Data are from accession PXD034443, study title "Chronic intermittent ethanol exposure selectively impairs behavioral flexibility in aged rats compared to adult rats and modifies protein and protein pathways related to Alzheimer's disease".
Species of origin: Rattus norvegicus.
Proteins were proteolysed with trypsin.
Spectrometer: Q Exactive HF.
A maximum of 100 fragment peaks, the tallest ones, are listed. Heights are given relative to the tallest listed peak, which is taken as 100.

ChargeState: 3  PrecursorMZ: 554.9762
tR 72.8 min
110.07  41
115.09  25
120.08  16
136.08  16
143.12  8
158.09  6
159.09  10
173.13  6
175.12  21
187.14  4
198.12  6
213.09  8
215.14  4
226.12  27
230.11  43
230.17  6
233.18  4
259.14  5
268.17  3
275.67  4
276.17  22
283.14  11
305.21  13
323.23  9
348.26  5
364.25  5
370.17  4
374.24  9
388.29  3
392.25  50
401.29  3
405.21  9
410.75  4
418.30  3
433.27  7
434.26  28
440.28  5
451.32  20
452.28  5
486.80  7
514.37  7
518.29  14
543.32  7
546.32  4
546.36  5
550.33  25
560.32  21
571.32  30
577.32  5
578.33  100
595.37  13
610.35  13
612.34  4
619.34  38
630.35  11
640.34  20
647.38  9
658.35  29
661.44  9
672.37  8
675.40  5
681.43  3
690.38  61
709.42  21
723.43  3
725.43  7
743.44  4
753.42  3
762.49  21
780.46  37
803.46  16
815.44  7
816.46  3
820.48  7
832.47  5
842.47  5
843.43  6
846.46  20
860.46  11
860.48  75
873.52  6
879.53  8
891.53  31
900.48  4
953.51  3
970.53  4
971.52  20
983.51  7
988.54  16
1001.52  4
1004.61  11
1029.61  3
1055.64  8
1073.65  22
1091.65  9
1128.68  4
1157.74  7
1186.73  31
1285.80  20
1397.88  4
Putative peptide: [TMTpro]-SWPQGLATLETR
Estimated confidence: 99%
Other contenders: nothing close
PTMs: a TMTpro tag on the N-terminus
Theoretical neutral mass: 1661.9062 Da
Cleavages seen: 11 of 11
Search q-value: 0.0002
Order not fixed by the main ion series: none
Peak annotations:
158.09,y1-NH3
159.09,Imm-W
175.12,y1
259.14,y2-NH3
276.17,y2
283.14,int. PQG
305.21,cleaved tag
364.25,a1
392.25,b1
405.21,y3
518.29,y4
550.33,a2
560.32,b2-H2O
578.33,b2
619.34,y5
647.38,a3
672.37,y6-H2O
690.38,y6
803.46,y7
832.47,a5
842.47,y8-H2O
843.43,b5-NH3
860.46,b5
860.48,y8
970.53,y9-H2O
971.52,y9-NH3
988.54,y9